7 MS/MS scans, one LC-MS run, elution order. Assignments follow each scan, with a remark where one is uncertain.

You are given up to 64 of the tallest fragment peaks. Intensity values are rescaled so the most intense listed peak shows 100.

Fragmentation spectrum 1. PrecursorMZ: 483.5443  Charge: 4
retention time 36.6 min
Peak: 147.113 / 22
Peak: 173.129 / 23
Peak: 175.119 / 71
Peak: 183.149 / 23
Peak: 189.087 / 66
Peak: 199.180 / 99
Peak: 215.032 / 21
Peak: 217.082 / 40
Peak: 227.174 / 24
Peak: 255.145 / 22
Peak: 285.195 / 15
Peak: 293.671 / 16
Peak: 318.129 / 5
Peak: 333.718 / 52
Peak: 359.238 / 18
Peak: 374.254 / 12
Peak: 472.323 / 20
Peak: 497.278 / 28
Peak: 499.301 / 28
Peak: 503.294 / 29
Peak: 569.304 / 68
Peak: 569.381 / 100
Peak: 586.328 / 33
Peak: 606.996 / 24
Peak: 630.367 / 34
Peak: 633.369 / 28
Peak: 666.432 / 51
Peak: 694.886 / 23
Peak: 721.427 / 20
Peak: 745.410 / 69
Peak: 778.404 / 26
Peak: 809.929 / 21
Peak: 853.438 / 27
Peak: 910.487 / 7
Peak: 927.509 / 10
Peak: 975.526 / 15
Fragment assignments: y5 = 569.381, y1 = 175.119, y6^2+ = 333.718, y6 = 666.432, b11^2+ = 633.369, y4 = 472.323, b13-H2O^2+ = 721.427, y3 = 359.238, y5^2+ = 285.195, b8 = 927.509, b8-NH3 = 910.487
Sequence: KGLRNDKDKPLPPLLAR - 90%
Molecular formula: C86H151N27O23 | Monoisotopic mass: 1930.1476 Da

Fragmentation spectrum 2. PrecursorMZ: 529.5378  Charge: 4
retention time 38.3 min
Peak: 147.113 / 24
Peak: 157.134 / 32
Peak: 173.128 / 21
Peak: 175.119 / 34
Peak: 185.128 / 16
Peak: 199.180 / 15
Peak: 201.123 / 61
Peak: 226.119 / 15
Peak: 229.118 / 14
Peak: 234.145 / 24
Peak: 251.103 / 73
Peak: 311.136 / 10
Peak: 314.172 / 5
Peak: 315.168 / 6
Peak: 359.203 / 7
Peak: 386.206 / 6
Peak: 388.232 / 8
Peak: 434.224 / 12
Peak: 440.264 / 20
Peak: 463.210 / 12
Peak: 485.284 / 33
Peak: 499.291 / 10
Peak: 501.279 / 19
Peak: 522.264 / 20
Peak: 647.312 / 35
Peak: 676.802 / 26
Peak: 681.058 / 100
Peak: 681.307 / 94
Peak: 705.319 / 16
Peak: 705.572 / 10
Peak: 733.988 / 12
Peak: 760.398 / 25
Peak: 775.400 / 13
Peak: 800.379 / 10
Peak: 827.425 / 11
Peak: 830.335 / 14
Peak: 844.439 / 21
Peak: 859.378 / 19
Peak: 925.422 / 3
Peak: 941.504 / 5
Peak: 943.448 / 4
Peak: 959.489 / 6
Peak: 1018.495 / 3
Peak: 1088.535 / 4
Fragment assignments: a2 = 157.134, y2 = 234.145, y1 = 147.113, y15^2+ = 844.439, b2 = 185.128, y4 = 434.224, b17^2+ = 941.504
Sequence: ALDKPSRLTEKELAEAESK - 90%
Molecular formula: C90H155N25O33 | Monoisotopic mass: 2114.1219 Da
Likely co-fragmented peptide: GKEAIEAQLAEYHK [z=3] - b3 = 315.168, b4 = 386.206, b5 = 499.291, y5 = 647.312, y6 = 760.398, b8 = 827.425, y8 = 959.489, y9 = 1088.535

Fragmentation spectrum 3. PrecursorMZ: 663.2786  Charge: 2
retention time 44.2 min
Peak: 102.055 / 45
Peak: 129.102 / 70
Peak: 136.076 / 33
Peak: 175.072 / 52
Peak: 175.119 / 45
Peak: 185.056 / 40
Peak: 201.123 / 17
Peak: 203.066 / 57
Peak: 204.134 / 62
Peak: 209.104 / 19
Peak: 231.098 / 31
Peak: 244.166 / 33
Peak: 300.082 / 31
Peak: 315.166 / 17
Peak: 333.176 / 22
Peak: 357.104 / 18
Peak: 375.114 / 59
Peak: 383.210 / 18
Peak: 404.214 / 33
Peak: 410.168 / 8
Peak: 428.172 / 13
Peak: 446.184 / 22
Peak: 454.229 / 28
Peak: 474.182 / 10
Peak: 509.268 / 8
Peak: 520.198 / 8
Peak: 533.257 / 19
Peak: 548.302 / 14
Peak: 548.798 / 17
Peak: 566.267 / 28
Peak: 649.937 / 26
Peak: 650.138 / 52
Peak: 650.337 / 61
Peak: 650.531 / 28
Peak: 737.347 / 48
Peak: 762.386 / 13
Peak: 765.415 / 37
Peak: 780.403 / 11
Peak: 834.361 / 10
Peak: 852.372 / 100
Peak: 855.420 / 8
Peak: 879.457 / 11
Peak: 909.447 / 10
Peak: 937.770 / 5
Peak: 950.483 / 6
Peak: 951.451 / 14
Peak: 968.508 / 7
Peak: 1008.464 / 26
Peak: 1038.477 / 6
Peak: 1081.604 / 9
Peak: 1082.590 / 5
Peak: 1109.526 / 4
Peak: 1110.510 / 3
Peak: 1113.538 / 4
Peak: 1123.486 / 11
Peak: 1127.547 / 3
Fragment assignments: y8 = 852.372, y1-H2O = 129.102, y2 = 204.134, b4 = 375.114, b2 = 203.066, a2 = 175.072, y7 = 737.347, imm(E) = 102.055, b2-H2O = 185.056, y4 = 404.214, b3-H2O = 300.082, y10 = 1008.464, y3 = 333.176, y5 = 533.257, b4-H2O = 357.104, y3-H2O = 315.166, y11 = 1123.486, b5 = 474.182, y8-H2O = 834.361
Sequence: DSDGVDGFEAEGK - 99%
Molecular formula: C54H80N14O25 | Monoisotopic mass: 1324.5419 Da
Likely co-fragmented peptide: AHSVNGITEEANPTIYSGK [z=3] - b2 = 209.104, y4 = 454.229, b6 = 566.267, y7 = 765.415, b8 = 780.403, y8 = 879.457, b9 = 909.447, b11 = 1109.526

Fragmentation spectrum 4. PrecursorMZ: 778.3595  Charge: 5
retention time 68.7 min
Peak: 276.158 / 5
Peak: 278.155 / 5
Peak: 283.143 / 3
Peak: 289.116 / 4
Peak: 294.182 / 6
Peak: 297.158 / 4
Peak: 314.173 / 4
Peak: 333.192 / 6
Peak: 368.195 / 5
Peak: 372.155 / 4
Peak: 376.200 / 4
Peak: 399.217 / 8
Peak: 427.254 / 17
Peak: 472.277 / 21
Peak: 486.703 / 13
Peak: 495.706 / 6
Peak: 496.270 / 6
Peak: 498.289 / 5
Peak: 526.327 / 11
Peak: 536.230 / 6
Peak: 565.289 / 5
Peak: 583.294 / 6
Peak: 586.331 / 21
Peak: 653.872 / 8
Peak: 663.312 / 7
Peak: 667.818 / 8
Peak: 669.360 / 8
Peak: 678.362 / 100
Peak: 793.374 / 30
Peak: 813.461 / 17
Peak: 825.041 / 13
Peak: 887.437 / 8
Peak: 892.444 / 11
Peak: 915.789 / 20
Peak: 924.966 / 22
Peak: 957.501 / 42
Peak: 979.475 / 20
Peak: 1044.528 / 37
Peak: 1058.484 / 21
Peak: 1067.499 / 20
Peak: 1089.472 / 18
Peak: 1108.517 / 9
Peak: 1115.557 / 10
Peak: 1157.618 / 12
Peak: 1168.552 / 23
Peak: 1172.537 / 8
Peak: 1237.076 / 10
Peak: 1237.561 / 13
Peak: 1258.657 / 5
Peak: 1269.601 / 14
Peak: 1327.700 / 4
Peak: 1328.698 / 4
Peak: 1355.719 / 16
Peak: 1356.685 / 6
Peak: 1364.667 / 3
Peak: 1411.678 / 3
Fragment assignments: y7 = 793.374, b17^2+ = 1058.484, y9 = 979.475, b20^3+ = 825.041, y8 = 892.444, b19^2+ = 1172.537, y2 = 278.155
Sequence: RVAEKELTDRNWDEEDEVEEMGTFSVASEEVMK - 60%; or another sequence or form - 40%

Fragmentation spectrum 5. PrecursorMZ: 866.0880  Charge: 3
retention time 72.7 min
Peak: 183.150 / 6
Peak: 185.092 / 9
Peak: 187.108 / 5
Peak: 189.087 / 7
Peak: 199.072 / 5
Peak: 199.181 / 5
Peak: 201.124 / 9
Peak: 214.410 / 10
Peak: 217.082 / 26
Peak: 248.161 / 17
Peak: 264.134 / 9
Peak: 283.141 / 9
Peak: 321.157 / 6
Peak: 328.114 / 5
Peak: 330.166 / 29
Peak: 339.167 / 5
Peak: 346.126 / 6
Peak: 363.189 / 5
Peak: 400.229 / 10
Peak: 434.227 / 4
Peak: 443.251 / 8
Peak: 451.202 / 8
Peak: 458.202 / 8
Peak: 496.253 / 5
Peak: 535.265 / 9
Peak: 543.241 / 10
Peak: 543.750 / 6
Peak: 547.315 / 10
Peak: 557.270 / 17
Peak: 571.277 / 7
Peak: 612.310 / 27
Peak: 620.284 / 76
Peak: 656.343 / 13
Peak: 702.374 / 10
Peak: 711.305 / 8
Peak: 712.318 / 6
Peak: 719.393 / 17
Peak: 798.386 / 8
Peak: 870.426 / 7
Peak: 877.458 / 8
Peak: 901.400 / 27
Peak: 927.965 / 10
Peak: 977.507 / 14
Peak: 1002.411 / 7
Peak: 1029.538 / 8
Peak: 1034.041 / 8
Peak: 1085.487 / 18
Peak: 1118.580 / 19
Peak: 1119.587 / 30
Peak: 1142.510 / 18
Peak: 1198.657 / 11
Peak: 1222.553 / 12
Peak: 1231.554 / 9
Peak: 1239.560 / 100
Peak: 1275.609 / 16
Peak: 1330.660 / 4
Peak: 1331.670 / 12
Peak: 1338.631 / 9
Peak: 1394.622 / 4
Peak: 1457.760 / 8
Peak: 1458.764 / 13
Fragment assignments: y12 = 1239.560, y12^2+ = 620.284, b3 = 330.166, y8 = 901.400, b2 = 217.082, y10 = 1085.487, y11 = 1142.510, int(PSSWV) = 557.270, int(PSSWVV) = 656.343, y10^2+ = 543.241, b7 = 702.374, int(PS) = 185.092, y13 = 1338.631, int(IS) = 201.124, y8^2+ = 451.202, b4 = 443.251, int(PSSW) = 458.202, a2 = 189.087, int(PGPS) = 339.167, b2-H2O = 199.072, y2-NH3 = 187.108
Sequence: SEIISTAPSSWVVPGPSPNEENNGK - 90%
Molecular formula: C112H174N30O41 | Monoisotopic mass: 2595.2453 Da
Likely co-fragmented peptide: QYPANQGQDVEYLVTGTHPYPAGPGVALTADTK [z=4] - y2 = 248.161, y3 = 363.189, y4 = 434.227, y7 = 719.393, y15 = 1457.760

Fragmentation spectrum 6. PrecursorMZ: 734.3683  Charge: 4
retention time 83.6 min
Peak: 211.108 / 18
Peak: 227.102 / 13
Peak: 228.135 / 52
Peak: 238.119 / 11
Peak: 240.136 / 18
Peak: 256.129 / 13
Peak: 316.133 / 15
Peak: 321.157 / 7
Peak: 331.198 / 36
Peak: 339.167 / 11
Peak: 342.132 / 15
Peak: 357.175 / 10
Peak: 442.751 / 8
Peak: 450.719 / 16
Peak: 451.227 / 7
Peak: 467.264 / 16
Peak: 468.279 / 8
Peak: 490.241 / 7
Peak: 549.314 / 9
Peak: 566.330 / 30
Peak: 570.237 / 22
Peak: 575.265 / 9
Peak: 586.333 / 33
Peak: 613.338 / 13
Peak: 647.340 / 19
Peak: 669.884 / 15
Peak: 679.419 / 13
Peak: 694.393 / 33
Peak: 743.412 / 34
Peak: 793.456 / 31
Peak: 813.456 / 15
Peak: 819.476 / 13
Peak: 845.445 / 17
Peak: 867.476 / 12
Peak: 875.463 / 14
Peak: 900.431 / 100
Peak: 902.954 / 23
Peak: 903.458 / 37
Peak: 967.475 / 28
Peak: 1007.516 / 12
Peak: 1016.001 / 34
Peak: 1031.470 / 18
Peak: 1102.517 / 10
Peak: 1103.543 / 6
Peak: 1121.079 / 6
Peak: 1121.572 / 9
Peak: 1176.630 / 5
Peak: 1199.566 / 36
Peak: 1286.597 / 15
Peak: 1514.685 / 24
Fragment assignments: y8 = 900.431, b2 = 228.135, y3 = 331.198, y11 = 1199.566, b8 = 694.393, b9 = 793.456, b6 = 566.330, y14 = 1514.685, int(PLDED) = 570.237, y9 = 1031.470, int(APA) = 240.136, b2-NH3 = 211.108, y8^2+ = 450.719, int(PGIAGA) = 467.264, int(EDP) = 342.132, int(PMS) = 316.133, y12 = 1286.597, int(SAP) = 256.129, int(SAP-H2O) = 238.119, y10 = 1102.517, int(PAST) = 357.175, y5 = 575.265
Sequence: VQPGIAGAVISAPASTPMSPAMPLDEDPSK - 90%
Molecular formula: C127H208N32O43S2 | Monoisotopic mass: 2933.4514 Da

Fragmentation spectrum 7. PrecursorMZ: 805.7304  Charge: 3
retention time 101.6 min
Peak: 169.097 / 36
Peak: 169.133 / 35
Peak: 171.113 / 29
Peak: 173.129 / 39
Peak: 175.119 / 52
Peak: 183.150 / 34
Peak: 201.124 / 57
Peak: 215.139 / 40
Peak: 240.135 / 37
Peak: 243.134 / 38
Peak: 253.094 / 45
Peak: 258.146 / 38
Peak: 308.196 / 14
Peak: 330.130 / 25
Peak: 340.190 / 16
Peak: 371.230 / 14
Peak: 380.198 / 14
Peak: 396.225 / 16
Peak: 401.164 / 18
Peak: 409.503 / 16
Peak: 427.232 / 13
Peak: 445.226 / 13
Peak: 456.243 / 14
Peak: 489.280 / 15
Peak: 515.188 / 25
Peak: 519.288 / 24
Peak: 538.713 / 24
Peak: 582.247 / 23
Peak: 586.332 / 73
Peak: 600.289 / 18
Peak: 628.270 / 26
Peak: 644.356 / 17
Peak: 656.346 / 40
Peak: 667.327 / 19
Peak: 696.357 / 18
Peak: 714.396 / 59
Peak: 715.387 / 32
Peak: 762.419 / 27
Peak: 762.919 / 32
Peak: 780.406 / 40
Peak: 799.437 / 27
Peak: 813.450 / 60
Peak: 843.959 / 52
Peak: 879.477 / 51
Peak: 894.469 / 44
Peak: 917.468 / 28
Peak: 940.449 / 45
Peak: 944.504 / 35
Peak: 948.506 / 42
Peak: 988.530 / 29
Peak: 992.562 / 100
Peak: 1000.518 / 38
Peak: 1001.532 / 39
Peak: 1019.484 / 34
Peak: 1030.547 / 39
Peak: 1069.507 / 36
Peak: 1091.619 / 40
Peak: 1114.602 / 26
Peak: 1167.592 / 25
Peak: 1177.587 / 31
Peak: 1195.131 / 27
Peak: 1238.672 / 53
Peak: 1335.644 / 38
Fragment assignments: y1 = 175.119, b16-NH3^2+ = 940.449, b2 = 253.094, y16^2+ = 894.469, y6 = 656.346, y9 = 1030.547, y10 = 1177.587, y8 = 917.468, b5 = 628.270, b4 = 515.188, y5 = 519.288
Sequence: HDFDLPELVATM(ox)LNFHGVSTR - 90%
Molecular formula: C107H163N29O33S | Monoisotopic mass: 2414.1689 Da

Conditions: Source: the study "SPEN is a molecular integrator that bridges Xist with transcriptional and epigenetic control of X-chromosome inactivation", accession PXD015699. The biological source of the sample is Mus musculus. Conditions of this sample: material: nuclear extract; extract: GFP-trap immunoprecipitate. Digestion: trypsin. MS instrument: Q Exactive HF-X | fragmentation: HCD.